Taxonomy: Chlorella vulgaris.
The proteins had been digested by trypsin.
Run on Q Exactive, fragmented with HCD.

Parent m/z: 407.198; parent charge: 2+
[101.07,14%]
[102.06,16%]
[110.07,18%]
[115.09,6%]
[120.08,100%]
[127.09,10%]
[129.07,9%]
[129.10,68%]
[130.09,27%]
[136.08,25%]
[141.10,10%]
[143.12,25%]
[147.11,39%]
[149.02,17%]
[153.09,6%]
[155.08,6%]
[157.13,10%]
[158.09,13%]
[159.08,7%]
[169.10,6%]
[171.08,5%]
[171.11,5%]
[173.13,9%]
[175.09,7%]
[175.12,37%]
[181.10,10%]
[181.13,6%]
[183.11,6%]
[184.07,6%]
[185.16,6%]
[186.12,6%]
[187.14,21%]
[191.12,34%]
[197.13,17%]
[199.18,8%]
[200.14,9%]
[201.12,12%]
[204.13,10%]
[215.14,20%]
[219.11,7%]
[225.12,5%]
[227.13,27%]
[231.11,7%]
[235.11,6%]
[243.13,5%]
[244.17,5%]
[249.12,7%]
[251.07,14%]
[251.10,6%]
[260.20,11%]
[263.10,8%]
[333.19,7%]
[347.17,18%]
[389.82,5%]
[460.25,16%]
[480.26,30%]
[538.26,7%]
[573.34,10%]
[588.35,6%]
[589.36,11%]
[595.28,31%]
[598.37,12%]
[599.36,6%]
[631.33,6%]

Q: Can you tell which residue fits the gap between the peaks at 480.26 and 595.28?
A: The peaks are 115.02 apart, matching aspartate (D) with residue mass 115.03.

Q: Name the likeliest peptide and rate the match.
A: AFDFGTR [0.90]

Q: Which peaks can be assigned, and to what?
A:
F immonium	120.08
y(1)-17	158.09
y(1)	175.12
a(2)	191.12
b(2)	219.11
y(3)	333.19
y(4)	480.26
y(5)	595.28